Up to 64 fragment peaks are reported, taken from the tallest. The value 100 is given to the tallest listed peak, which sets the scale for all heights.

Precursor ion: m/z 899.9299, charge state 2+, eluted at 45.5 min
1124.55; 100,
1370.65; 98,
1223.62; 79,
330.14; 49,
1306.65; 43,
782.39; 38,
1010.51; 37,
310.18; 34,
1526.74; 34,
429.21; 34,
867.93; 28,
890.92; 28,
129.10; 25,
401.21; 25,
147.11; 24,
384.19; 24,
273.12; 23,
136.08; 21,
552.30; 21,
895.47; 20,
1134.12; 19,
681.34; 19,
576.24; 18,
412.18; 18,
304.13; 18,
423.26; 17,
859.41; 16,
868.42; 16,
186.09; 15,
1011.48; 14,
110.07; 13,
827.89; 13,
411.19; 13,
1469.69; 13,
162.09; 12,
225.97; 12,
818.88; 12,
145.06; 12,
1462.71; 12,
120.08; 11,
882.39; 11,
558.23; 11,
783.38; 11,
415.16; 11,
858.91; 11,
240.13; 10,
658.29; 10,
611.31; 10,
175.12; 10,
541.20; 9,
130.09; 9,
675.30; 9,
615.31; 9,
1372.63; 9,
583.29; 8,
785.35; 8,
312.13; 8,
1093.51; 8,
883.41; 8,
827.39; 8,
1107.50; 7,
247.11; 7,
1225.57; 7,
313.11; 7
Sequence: SGQGVM(+15.99)VNDLTEELYK (confidence 99%)
Backbone bonds with an ion: 14 of 15; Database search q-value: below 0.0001; Measured neutral mass: 1797.845 Da
Assigned peaks: y(1) = 147.11; y(2) = 310.18; y(3) = 423.26; y(4) = 552.30; y(5) = 681.34; y(6) = 782.39; y(7) = 895.47; y(8) = 1010.51; y(9) = 1124.55; y(10) = 1223.62; y(11) = 1370.65; y(13) = 1526.74; b(2) = 145.06; b(3) = 273.12; b(4) = 330.14; b(5) = 429.21; y(1)-H2O = 129.10; y(1)-NH3 = 130.09; y(11)-CH4SO = 1306.65; b(4)-H2O = 312.13; b(4)-NH3 = 313.11; b(5)-NH3 = 412.18; b(6)-H2O = 558.23; b(7)-NH3 = 658.29; a(5) = 401.21; precursor-CH4SO++ = 867.93; precursor-H2O++ = 890.92; internal-GQ = 186.09; immonium Y = 136.08

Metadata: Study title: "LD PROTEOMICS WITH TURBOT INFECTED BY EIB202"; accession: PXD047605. Source species: Scophthalmus maximus. The peptides result from digestion with trypsin. Recorded with HCD fragmentation (instrument: Q Exactive HF).